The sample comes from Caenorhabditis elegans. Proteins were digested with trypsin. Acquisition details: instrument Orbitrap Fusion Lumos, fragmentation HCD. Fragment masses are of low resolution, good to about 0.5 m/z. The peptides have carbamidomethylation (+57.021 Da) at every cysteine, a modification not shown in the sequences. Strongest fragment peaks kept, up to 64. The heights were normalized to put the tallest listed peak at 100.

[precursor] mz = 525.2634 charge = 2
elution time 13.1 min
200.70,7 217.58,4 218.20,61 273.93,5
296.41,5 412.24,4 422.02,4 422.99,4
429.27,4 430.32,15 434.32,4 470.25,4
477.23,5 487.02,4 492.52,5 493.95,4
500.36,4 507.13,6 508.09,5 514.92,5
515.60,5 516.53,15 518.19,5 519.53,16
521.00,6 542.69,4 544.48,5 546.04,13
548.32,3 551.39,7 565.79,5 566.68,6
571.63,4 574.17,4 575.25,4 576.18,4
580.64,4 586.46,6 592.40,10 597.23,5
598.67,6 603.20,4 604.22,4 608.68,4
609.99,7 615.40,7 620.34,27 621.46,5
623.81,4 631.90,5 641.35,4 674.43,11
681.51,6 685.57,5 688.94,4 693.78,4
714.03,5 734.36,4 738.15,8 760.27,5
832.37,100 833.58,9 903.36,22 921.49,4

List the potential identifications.
FCRGVPDAK
Confidence in the match: 0.95

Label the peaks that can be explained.
218.20 y2, 430.32 y4, 620.34 b5, 832.37 b7, 903.36 b8, 412.24 y4-H2O, 592.40 a5, 516.53 precursor-H2O²⁺, 621.46 b5+i

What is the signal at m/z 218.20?
Ion y2 is the peak at m/z 218.20: the last 2 residues (AK), charge 1+.

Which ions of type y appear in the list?
y2 and y4.

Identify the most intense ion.
m/z 832.37 is labelled b7, which refers to the first 7 residues (FCRGVPD), charge 1+.